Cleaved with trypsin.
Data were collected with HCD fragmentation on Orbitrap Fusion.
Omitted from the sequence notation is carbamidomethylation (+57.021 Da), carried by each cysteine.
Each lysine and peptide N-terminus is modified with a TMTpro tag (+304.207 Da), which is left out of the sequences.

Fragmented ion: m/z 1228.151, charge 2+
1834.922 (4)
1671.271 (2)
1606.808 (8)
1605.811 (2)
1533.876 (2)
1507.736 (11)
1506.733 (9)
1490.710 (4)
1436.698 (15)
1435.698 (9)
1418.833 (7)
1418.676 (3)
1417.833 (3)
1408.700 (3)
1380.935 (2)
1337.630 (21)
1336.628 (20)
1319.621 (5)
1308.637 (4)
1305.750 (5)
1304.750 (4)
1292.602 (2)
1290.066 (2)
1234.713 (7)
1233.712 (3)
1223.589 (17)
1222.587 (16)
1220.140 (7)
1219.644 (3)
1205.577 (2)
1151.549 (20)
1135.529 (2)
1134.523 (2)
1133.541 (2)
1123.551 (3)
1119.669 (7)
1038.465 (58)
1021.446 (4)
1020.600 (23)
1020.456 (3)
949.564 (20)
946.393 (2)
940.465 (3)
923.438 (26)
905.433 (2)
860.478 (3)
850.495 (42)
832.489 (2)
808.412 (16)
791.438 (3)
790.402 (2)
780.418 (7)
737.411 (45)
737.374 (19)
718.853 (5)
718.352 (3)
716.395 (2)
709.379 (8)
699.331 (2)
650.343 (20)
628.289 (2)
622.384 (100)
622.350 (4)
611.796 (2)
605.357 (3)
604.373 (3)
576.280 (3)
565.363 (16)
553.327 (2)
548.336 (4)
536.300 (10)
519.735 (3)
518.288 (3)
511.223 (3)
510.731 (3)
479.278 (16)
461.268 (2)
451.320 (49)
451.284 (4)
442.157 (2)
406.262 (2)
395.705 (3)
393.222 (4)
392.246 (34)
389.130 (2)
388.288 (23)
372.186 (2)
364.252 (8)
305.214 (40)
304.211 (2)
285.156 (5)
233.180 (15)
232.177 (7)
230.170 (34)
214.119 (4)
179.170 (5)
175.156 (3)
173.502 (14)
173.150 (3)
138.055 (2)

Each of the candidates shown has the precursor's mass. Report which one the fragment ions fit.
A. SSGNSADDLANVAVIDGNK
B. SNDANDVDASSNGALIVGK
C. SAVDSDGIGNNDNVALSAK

The peptide is SSGNSADDLANVAVIDGNK (A).

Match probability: 0.99
Marked peaks:
622.384 → y3
1038.465 → b8
451.320 → y1
737.411 → y4
850.495 → y5
305.214 → whole tag
392.246 → b1
923.438 → b7
1020.600 → y7
1337.630 → b11 iso1
1336.628 → b11
949.564 → y6
650.343 → b4
1151.549 → b9
737.374 → b5
1223.589 → b10 iso1
808.412 → b6
1222.587 → b10
479.278 → b2
565.363 → y2
1436.698 → b12 iso1
1507.736 → b13 iso1
536.300 → b3
1435.698 → b12
1506.733 → b13
709.379 → a5
364.252 → a1
1220.140 → precursor-NH3²⁺ iso1
1119.669 → y8
780.418 → a6
285.156 → int(ANV)
1305.750 → y10 iso1
1021.446 → b8-NH3
622.350 → a4
451.284 → a2
1308.637 → a11
548.336 → y2-NH3
214.119 → int(NV)
1304.750 → y10
605.357 → y3-NH3
1233.712 → y9
1020.456 → b8-H2O
1219.644 → precursor-NH3²⁺
1123.551 → a9
518.288 → b3-H2O
1418.676 → b12-NH3
604.373 → y3-H2O
1417.833 → y11
790.402 → b6-H2O
832.489 → y5-H2O
1133.541 → b9-H2O
461.268 → b2-H2O
1605.811 → b14
905.433 → b7-H2O
1135.529 → b9-NH3 iso1
1134.523 → b9-NH3
389.130 → int(SADD)